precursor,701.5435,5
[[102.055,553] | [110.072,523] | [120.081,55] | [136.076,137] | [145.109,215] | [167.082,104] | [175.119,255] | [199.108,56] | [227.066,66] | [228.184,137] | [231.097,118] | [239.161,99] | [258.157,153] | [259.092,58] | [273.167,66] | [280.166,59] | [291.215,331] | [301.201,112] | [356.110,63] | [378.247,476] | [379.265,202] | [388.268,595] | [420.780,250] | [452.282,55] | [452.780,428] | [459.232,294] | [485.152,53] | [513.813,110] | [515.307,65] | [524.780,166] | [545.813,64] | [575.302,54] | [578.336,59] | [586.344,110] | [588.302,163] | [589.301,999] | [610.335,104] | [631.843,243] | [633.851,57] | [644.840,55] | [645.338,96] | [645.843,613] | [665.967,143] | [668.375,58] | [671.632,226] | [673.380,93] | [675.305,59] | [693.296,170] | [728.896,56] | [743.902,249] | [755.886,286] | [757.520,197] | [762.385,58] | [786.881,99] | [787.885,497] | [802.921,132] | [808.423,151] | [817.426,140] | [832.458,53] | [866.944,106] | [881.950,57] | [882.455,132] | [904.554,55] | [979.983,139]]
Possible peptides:
  (+144.10)-QADSETK(+144.10)EIITEEPS(+79.97)EEEADM(+15.99)PK(+144.10)PK(+144.10) (prob. 0.55)
  (+144.10)-QADSETK(+144.10)EIIT(+79.97)EEPSEEEADM(+15.99)PK(+144.10)PK(+144.10) (prob. 0.40)
Protein: Nucleolar RNA helicase 2 (Ddx21, Q9JIK5); Observed mass: 3502.681 Da
Ion assignments, assuming the first: 102.055 (imm. E), 145.109 (tag ion), 231.097 (internal ET), 259.092 (internal EE), 273.167 (b1), 291.215 (y1), 379.265 (y4++), 388.268 (y2), 420.780 (y5-CH4SO++), 452.780 (y5++), 459.232 (b3), 513.813 (y7-CH4SO++), 524.780 (b7++), 545.813 (y7++), 578.336 (y8-CH4SO++), 589.301 (b8++), 610.335 (y8++), 645.843 (b9++), 675.305 (b5), 743.902 (b11-H2O++), 757.520 (y4), 808.423 (b12-H2O++), 817.426 (b12++), 881.950 (b13++), 904.554 (y5)

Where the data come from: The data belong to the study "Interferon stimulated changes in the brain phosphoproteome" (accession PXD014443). Sample origin: Mus musculus. Experimental condition: material: primary astrocytes; extract: singly phosphorylated peptides; fraction: 2. Enzyme: trypsin. Note that the instrument was Q Exactive.